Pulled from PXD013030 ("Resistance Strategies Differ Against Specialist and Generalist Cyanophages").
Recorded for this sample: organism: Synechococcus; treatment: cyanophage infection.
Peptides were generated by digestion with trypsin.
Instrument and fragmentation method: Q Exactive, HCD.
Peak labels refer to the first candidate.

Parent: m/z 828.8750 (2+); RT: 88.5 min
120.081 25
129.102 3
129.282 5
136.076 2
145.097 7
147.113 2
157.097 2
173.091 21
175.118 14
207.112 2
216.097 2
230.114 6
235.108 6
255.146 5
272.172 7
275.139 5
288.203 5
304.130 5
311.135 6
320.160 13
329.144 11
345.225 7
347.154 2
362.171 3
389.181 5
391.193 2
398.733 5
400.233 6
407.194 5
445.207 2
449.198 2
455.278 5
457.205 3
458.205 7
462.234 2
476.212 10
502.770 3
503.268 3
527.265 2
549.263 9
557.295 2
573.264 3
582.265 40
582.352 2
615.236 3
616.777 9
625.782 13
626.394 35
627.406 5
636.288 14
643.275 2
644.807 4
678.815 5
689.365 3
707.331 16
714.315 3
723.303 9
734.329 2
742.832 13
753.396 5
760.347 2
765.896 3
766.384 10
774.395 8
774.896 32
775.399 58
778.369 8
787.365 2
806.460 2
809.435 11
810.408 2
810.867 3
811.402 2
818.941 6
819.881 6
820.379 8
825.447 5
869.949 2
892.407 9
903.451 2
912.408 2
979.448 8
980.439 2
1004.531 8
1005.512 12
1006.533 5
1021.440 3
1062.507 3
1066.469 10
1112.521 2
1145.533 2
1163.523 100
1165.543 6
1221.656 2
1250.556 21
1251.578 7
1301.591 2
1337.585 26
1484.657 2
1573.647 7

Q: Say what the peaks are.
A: [(120.081, "imm(F)"), (145.097, "a_2"), (173.091, "b_2"), (175.118, "y_1"), (207.112, "internal FS-CO"), (230.114, "internal AAS"), (235.108, "internal FS"), (320.160, "b_3"), (347.154, "internal SSAT"), (389.181, "b_4-H2O"), (391.193, "y_3"), (407.194, "b_4"), (445.207, "y_4-NH3"), (457.205, "internal PSSNA"), (462.234, "y_4"), (476.212, "b_5-H2O"), (549.263, "y_5"), (573.264, "b_6-H2O"), (582.265, "y_12(2+)"), (616.777, "y_13-H2O(2+)"), (625.782, "y_13(2+)"), (636.288, "y_6"), (707.331, "y_7"), (734.329, "y_15-NH3(2+)"), (742.832, "y_15(2+)"), (760.347, "y_8-H2O"), (778.369, "y_8"), (819.881, "prec-H2O(2+)"), (820.379, "prec-H2O(2+) isotope"), (892.407, "y_9"), (979.448, "y_10"), (1021.440, "b_11"), (1066.469, "y_11"), (1145.533, "y_12-H2O"), (1163.523, "y_12"), (1250.556, "y_13"), (1337.585, "y_14"), (1484.657, "y_15")]

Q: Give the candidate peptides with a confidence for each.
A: TAFSSPSSNAASSATDR
Conf.: confident

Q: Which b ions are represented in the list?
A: b2, b3, b4 and b11.